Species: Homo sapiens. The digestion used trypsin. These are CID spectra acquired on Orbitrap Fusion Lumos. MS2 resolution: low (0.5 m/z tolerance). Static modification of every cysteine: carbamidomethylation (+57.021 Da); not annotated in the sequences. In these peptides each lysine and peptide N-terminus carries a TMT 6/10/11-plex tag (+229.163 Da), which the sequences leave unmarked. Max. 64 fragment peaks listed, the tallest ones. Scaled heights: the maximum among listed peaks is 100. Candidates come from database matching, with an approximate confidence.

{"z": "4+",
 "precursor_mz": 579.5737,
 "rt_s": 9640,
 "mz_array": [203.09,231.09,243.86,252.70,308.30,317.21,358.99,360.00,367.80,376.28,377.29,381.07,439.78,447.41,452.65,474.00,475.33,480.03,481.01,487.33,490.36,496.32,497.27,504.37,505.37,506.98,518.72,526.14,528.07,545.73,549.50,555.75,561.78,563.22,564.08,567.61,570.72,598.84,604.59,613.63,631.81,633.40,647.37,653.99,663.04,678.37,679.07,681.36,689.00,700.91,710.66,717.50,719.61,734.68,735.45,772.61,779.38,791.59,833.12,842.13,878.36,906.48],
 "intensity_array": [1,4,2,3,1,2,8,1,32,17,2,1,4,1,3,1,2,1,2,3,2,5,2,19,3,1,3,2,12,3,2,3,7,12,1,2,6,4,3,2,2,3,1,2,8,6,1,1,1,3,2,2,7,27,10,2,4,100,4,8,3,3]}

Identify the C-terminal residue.
Lysine, i.e. K.

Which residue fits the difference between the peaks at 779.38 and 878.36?
Observed 98.98, residue mass 99.07, matched to valine (V).

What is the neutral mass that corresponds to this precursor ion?
It is 2314.266 Da, since (m/z − 1.00728) × 4 gives that value.

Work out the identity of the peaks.
376.28 [y1], 504.37 [y2], 252.70 [y2(2+)], 633.40 [y3], 367.80 [y4(2+)], 549.50 [y7(2+)], 613.63 [y8(2+)], 663.04 [y9(2+)], 719.61 [y10(2+)], 563.22 [b3], 779.38 [b5], 878.36 [b6], 678.37 [b10(2+)], 791.59 [b12(2+)], 842.13 [b13(2+)], 906.48 [b14(2+)], 487.33 [y2-17], 734.68 [b11(2+) or y4], 377.29 [y1 13C], 505.37 [y2 13C], 564.08 [b3 13C]

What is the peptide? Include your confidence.
DSMTDVIVQHLITEQK
Match probability: 0.99